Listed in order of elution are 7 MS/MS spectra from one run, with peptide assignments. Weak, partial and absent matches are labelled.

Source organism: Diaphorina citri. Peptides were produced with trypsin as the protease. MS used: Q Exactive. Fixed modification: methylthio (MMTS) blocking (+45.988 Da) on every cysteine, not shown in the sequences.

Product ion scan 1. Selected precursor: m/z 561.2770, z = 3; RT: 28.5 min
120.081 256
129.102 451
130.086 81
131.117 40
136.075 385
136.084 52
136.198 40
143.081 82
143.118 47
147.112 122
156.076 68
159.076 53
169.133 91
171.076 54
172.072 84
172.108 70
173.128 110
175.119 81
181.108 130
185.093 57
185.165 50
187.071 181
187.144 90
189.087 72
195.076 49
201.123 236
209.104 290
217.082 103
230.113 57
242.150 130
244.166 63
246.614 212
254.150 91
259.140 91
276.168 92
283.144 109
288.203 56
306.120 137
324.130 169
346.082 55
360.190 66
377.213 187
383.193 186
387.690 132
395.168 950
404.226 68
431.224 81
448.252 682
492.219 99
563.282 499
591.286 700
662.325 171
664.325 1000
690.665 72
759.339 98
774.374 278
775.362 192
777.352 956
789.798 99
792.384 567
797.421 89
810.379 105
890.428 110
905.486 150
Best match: HADAPVADLQTDATSR[+14.0157], 85%
Annotation: 159.08: internal-AD-28, 171.08: internal-TS-18, 172.11: y1-17, 181.11: a2, 187.07: internal-AD, 189.09: internal-TS, 209.10: b2, 217.08: internal-TD, 230.11: internal-QT, 242.15: internal-LQ, 246.61: b5(2+), 259.14: y2-17, 276.17: y2, 306.12: b3-18, 324.13: b3, 360.19: y3-17, 377.21: y3, 383.19: internal-DAPV, 387.69: y7-18(2+), 395.17: b4, 431.22: y4-17, 448.25: y4, 492.22: b5, 563.28: y5, 591.29: b6, 662.33: b7, 664.33: y6, 759.34: b8-18, 774.37: y7-18, 775.36: y7-17, 777.35: b8, 792.38: y7, 890.43: b9

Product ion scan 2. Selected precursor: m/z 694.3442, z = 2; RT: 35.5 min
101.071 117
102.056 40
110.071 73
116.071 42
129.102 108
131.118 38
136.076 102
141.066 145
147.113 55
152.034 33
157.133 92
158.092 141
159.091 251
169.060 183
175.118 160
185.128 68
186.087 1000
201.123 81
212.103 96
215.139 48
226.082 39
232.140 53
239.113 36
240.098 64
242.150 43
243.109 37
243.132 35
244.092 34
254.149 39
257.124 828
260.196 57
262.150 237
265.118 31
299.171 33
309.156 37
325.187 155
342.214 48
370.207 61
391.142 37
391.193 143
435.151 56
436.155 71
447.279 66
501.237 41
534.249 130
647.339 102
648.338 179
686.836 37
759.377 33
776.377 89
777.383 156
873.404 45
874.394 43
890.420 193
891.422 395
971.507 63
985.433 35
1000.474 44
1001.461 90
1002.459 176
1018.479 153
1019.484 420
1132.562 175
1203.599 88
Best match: ANALQNELE[+14.0157]ESR, 90%
Annotation: 101.07: Q immonium, 102.06: E immonium, 157.13: internal-AL-28, 158.09: a2, 169.06: b2-17, 175.12: y1, 185.13: internal-AL, 186.09: b2, 215.14: internal-EL-28, 226.08: internal-NE-18, 239.11: b3-18, 240.10: b3-17, 242.15: internal-LQ, 243.11: internal-QN, 243.13: internal-EL, 244.09: internal-NE, 257.12: b3, 262.15: y2, 299.17: internal-NAL, 342.21: a4, 370.21: b4, 391.19: y3, 534.25: y4, 647.34: y5, 776.38: y6, 890.42: y7, 1000.47: y8-18, 1001.46: y8-17, 1018.48: y8

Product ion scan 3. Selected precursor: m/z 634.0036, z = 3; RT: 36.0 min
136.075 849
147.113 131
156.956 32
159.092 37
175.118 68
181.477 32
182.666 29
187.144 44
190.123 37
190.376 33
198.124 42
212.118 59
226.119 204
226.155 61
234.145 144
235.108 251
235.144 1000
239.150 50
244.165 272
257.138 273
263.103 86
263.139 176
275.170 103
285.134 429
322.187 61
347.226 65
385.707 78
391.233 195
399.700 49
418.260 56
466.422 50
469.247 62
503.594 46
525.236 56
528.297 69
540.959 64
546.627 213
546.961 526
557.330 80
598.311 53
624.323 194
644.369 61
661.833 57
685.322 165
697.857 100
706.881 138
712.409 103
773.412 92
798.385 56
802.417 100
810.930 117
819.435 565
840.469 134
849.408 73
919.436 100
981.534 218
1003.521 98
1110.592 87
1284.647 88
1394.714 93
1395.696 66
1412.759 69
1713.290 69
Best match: unidentified

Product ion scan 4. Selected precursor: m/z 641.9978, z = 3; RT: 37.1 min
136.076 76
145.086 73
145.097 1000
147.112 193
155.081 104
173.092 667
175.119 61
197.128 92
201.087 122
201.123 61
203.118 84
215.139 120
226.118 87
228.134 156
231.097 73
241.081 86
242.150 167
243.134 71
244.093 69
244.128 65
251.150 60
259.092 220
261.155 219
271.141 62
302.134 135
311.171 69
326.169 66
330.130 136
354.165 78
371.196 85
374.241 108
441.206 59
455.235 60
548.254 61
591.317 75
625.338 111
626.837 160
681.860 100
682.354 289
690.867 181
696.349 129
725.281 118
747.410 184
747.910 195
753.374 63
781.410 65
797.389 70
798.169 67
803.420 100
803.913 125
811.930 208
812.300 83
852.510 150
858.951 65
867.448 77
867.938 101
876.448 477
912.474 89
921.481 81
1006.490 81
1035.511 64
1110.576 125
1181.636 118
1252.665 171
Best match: TAEELQAAE[+14.0157]DKVNHLNK, 65%; TAEELQAAED[+14.0157]KVNHLNK, 25%
These differ only in where the modification sits.
Annotation for the leading candidate: 145.10: a2, 147.11: y1, 155.08: b2-18, 173.09: b2, 201.09: internal-AE, 215.14: internal-EL-28, 228.13: internal-LN, 231.10: internal-EE-28, 241.08: internal-EE-18, 242.15: internal-LQ, 243.13: internal-EL, 244.13: y2-17, 251.15: internal-HL, 259.09: internal-EE, 261.16: y2, 271.14: internal-QAA, 302.13: b3, 330.13: internal-AEE, 371.20: internal-ELQ, 374.24: y3, 591.32: y10(2+), 625.34: y5, 626.84: y11(2+), 681.86: y12-18(2+), 682.35: y12-17(2+), 690.87: y12(2+), 747.41: y13(2+), 747.91: y13(2+) isotope, 803.42: y14-17(2+), 811.93: y14(2+), 852.51: y7, 867.45: y15-18(2+), 867.94: y15-17(2+), 876.45: y15(2+), 1110.58: y9, 1181.64: y10, 1252.67: y11

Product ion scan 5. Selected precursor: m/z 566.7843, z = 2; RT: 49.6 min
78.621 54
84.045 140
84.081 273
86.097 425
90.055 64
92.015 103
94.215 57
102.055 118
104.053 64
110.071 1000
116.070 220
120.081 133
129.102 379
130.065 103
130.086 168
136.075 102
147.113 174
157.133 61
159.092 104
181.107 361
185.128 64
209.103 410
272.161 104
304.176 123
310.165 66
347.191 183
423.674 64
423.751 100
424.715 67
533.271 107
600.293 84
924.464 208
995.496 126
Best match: HALMFWGE[+14.0157]K, 90%
Annotation: 84.08: K-17 immonium, 86.10: L/I immonium, 104.05: M immonium, 110.07: H immonium, 120.08: F immonium, 129.10: y1-18, 130.09: y1-17, 147.11: y1, 157.13: internal-AL-28, 159.09: W immonium, 181.11: a2, 185.13: internal-AL, 209.10: b2, 272.16: y2-18, 304.18: b3-18, 347.19: y3, 533.27: y4, 600.29: b5, 924.46: y7, 995.50: y8

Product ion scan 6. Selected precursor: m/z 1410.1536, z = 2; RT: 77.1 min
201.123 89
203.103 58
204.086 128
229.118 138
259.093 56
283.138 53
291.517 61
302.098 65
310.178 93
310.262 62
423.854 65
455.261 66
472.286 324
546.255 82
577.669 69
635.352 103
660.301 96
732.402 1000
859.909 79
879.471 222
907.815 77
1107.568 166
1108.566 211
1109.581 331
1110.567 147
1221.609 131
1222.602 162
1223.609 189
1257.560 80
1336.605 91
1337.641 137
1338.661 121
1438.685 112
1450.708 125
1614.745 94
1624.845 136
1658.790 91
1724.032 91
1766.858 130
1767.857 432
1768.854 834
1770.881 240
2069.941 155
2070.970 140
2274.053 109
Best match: EVVGYGFNGEPGYIDN[+0.9840]PMFPYPSIR, 80%
Annotation: 201.12: a2, 229.12: b2, 310.18: b3-18, 455.26: y4-17, 472.29: y4, 546.26: internal-PGYID, 635.35: y5, 732.40: y6, 879.47: y7, 1107.57: y9, 1108.57: y9 isotope, 1222.60: y10, 1223.61: y10 isotope, 1336.61: y24-18(2+), 1337.64: y11, 1450.71: y12, 1767.86: y15, 1768.85: y15 isotope

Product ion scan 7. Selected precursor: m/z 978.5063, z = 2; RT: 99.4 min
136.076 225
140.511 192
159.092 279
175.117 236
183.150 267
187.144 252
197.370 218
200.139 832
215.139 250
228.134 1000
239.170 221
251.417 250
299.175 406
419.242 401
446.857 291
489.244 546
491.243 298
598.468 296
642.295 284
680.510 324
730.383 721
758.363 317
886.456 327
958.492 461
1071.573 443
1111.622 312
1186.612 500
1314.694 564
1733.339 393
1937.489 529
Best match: NLADEVKDLLDQIGE[+14.0157]GGR, 85%
Annotation: 175.12: y1, 200.14: a2, 228.13: b2, 299.18: b3, 489.24: y5, 491.24: b9-17(2+), 730.38: y7, 958.49: y9, 1071.57: y10, 1186.61: y11, 1314.69: y12